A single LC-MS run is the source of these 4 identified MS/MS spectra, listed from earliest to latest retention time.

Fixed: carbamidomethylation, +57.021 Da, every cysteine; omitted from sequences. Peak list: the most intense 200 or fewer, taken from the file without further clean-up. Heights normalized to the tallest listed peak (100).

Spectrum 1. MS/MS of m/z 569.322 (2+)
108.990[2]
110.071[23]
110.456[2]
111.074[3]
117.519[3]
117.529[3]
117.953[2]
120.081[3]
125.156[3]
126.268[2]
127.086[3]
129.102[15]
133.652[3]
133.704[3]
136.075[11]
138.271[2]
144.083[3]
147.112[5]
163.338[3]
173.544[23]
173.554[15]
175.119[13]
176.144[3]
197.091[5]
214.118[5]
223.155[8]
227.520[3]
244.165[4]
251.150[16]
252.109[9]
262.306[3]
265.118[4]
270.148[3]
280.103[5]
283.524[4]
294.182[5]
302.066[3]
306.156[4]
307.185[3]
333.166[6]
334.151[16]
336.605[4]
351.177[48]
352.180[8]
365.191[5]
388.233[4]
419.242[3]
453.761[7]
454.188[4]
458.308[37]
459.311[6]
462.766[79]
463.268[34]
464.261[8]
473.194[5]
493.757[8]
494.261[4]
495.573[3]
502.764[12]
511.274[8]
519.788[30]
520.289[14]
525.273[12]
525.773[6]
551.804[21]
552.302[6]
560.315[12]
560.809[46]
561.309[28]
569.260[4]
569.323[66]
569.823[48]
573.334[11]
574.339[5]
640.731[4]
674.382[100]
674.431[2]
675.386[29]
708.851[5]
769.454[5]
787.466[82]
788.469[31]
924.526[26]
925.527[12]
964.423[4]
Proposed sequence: VNHLTDGIIR [99%]
PTMs: none | Intensity explained: 77% | Bond coverage: 7 of 9 | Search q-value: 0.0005 | Residues whose order the peaks leave open: G7-I9
Identified fragments:
175.119: y1
458.308: y4
573.334: y5
674.382: y6
787.466: y7
924.526: y8
462.766: y8^2
519.788: y9^2
214.118: b2
351.177: b3
464.261: b4
769.454: y7-H2O
453.761: y8-H2O^2
511.274: y9-NH3^2
197.091: b2-NH3
333.166: b3-H2O
334.151: b3-NH3
560.315: precursor-H2O^2
560.809: precursor-NH3^2
569.323: precursor^2
223.155: int HL-CO
251.150: int HL
252.109: int NH
365.191: int NHL
110.071: imm(H)
111.074: imm(H)+i
352.180: b3+i
459.311: y4+i
463.268: y8^2+i
520.289: y9^2+i
561.309: precursor-NH3^2+i
569.823: precursor^2+i
574.339: y5+i
675.386: y6+i
788.469: y7+i
925.527: y8+i

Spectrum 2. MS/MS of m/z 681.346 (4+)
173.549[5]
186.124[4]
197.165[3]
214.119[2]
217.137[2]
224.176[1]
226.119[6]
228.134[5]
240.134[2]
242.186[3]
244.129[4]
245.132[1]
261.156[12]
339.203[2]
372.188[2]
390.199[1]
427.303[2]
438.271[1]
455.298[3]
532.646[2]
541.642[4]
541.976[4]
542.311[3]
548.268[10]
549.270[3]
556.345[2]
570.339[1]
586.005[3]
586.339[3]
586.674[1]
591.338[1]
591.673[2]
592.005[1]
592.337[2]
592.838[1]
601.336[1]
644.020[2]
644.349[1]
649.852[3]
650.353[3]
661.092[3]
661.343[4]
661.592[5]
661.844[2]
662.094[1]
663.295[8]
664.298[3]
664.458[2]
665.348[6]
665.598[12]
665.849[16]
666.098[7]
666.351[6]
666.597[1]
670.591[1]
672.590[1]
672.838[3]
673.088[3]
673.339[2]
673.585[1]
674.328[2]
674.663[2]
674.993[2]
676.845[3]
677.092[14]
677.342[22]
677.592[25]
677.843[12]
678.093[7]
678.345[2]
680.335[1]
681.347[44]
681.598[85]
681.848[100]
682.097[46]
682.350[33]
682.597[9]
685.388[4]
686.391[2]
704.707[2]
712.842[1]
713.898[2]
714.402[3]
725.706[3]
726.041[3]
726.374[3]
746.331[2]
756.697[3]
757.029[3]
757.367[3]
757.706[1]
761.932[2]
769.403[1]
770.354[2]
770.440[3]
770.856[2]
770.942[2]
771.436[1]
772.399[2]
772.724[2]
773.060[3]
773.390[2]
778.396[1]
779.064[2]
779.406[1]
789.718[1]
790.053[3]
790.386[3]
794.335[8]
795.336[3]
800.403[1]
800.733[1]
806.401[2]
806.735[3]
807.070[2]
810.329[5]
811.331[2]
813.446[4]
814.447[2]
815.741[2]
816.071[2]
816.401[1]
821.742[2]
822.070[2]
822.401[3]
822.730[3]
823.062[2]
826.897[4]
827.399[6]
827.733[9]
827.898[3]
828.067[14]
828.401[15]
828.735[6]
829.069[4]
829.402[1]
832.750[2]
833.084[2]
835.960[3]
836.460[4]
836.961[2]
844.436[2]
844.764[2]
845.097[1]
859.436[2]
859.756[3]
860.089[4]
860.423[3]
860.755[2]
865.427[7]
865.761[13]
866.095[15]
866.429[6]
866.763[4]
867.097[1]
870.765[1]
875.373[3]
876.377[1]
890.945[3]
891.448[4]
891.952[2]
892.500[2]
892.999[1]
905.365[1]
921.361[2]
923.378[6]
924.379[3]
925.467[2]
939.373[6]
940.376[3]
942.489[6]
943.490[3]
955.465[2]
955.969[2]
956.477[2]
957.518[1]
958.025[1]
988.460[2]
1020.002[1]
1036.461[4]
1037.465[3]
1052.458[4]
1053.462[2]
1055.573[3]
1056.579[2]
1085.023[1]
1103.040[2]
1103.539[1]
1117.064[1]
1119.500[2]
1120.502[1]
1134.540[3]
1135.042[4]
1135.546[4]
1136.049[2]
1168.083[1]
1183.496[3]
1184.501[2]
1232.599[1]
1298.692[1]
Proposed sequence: KVNVVEQEKIDKLM[+15.9949]IEM[+15.9949]DGTENK [90%]
PTMs: oxidation on M14 and oxidation on M17 | Intensity explained: 54% | Bond coverage: 8 of 22 | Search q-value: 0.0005 | Residues whose order the peaks leave open: V2-M14, G19-T20, N22-K23
Identified fragments:
261.156: y2
390.199: y3
548.268: y5
663.295: y6
810.329: y7
939.373: y8
1052.458: y9
865.427: y22^3
835.960: b14^2
892.500: b15^2
725.706: b18^3
778.396: b20^3
244.129: y2-NH3
372.188: y3-H2O
746.331: y7-CH4SO
875.373: y8-CH4SO
921.361: y8-H2O
988.460: y9-CH4SO
665.348: precursor-CH4SO^4
676.845: precursor-H2O^4
677.092: precursor-NH3^4
681.347: precursor^4
245.132: y2-NH3+i
549.270: y5+i
664.298: y6+i
665.598: precursor-CH4SO^4+i
665.849: precursor-CH4SO^4+2i
666.098: precursor-CH4SO^4+3i
677.342: precursor-NH3^4+i
677.592: precursor-NH3^4+2i
677.843: precursor-NH3^4+3i
681.598: precursor^4+i
681.848: precursor^4+2i
682.097: precursor^4+3i
726.041: b18^3+i
726.374: b18^3+2i
811.331: y7+i
836.460: b14^2+i
836.961: b14^2+2i
865.761: y22^3+i
866.095: y22^3+2i
866.429: y22^3+3i
876.377: y8-CH4SO+i
892.999: b15^2+i
940.376: y8+i
1053.462: y9+i

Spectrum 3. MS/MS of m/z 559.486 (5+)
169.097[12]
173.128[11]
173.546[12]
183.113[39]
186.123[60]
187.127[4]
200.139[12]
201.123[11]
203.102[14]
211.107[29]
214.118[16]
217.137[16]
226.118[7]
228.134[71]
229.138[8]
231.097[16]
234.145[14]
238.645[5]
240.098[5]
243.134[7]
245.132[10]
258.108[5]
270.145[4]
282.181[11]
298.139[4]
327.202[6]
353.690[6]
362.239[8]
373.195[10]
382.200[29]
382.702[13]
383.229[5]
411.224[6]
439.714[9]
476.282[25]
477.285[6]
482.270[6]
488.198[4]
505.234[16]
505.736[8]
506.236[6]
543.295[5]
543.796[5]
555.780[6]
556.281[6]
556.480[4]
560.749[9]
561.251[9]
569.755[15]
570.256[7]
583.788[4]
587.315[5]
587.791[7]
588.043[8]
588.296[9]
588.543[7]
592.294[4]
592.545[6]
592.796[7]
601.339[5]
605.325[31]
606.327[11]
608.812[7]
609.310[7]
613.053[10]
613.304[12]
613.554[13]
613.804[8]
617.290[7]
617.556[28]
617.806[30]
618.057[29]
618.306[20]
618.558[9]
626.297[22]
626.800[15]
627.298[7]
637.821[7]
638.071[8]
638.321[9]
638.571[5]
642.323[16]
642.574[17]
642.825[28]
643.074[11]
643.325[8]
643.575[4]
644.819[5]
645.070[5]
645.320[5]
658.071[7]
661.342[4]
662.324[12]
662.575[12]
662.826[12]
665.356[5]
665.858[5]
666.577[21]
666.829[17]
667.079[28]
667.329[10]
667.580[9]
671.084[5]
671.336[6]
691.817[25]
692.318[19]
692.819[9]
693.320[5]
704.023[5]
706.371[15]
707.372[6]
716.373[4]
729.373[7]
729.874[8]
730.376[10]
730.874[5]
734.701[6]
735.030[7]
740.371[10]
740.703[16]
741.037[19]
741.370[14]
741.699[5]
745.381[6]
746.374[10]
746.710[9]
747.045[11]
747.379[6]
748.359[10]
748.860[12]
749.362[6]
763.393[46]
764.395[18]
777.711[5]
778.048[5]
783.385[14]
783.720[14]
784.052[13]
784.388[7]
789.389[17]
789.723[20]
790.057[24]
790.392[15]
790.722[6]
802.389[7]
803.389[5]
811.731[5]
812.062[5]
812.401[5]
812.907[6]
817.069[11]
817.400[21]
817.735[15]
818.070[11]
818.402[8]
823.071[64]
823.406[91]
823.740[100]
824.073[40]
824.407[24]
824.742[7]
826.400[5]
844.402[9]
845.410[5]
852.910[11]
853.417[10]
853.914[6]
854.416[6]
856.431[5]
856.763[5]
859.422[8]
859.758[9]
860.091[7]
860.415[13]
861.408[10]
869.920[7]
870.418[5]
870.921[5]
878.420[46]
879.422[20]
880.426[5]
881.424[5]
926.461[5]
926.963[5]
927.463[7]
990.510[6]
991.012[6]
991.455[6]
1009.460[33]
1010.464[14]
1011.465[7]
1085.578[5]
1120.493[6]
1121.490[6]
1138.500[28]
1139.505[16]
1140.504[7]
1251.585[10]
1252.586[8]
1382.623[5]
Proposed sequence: VNVVEQEKIDKLM[+15.9949]IEMDGTENKSK [90%]
PTMs: oxidation on M13 | Intensity explained: 28% | Bond coverage: 11 of 23 | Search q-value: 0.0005 | Residues whose order the peaks leave open: V1-N2, V3-M13, S23-K24
Identified fragments:
234.145: y2
362.239: y3
476.282: y4
238.645: y4^2
605.325: y5
706.371: y6
353.690: y6^2
763.393: y7
382.200: y7^2
878.420: y8
439.714: y8^2
1009.460: y9
505.234: y9^2
1138.500: y10
569.755: y10^2
1251.585: y11
626.297: y11^2
214.118: b2
587.315: y5-H2O
588.296: y5-NH3
745.381: y7-H2O
746.374: y7-NH3
373.195: y7-H2O^2
860.415: y8-H2O
991.455: y9-H2O
1120.493: y10-H2O
617.290: y11-H2O^2
186.123: a2
187.127: a2+i
382.702: y7^2+i
477.285: y4+i
505.736: y9^2+i
506.236: y9^2+2i
570.256: y10^2+i
606.327: y5+i
626.800: y11^2+i
627.298: y11^2+2i
707.372: y6+i
747.379: y7-NH3+i
764.395: y7+i
879.422: y8+i
880.426: y8+2i
881.424: y8+3i
1010.464: y9+i
1011.465: y9+2i
1121.490: y10-H2O+i
1139.505: y10+i
1140.504: y10+2i
1252.586: y11+i

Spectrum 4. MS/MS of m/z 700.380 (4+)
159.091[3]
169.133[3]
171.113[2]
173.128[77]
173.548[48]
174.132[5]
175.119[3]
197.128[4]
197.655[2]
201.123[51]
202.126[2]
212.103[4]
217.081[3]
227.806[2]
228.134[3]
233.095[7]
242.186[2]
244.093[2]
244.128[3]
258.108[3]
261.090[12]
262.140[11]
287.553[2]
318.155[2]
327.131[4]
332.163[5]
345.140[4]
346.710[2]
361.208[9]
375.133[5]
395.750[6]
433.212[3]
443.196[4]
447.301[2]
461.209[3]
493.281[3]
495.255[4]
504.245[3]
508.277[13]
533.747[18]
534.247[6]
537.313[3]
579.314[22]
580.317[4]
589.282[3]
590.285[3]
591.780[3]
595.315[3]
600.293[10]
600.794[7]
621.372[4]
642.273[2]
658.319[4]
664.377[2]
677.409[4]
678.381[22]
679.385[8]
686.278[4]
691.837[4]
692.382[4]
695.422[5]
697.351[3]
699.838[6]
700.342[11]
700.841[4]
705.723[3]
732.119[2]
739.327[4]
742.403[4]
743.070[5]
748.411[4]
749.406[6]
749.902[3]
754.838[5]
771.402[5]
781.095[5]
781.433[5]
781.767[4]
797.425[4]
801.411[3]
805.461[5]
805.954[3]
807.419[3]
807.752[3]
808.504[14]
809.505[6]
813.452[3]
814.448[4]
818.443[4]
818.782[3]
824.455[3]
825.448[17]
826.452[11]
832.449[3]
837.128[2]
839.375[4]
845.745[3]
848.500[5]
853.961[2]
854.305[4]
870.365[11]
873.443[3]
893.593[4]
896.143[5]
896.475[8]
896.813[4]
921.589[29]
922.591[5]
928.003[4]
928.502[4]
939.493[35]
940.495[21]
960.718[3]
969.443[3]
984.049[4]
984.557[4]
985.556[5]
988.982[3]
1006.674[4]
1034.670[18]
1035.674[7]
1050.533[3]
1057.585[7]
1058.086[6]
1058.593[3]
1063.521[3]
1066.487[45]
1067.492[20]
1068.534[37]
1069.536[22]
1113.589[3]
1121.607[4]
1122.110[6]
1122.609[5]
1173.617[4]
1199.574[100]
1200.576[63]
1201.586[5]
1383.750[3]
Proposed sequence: ISEQVQFLDIKNPLGMHNLLAYVR [99%]
PTMs: none | Intensity explained: 21% | Bond coverage: 13 of 23 | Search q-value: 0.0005 | Residues whose order the peaks leave open: I1-S2, E3-Q4, L8-I10, P13-L14, G15-M16, N18-L19, L20-V23
Identified fragments:
175.119: y1
621.372: y5
848.500: y7
985.556: y8
493.281: y8^2
1383.750: y12
692.382: y12^2
749.406: y13^2
984.049: y17^2
1057.585: y18^2
1121.607: y19^2
781.095: y20^3
201.123: b2
1173.617: b10
813.452: b14^2
173.128: a2
327.131: int SEQ-H2O
345.140: int SEQ
504.245: int QFLD
174.132: a2+i
202.126: b2+i
749.902: y13^2+i
781.433: y20^3+i
781.767: y20^3+2i
984.557: y17^2+i
1058.086: y18^2+i
1058.593: y18^2+2i
1122.110: y19^2+i
1122.609: y19^2+2i

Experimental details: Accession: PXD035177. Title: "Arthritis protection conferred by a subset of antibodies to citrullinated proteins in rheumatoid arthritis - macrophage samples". The sample originates from Mus musculus. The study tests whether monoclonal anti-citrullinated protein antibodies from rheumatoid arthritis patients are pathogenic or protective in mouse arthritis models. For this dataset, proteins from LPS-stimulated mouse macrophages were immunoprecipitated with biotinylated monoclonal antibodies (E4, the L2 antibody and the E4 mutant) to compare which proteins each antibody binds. The sample: material: macrophage protein extract; treatment: LPS stimulation overnight; dose: 500 ng/ml LPS; extract: immunoprecipitation with biotinylated monoclonal antibody. Digested with trypsin. The peptide ions were fragmented by HCD; the mass spectrometer was Orbitrap Fusion Lumos.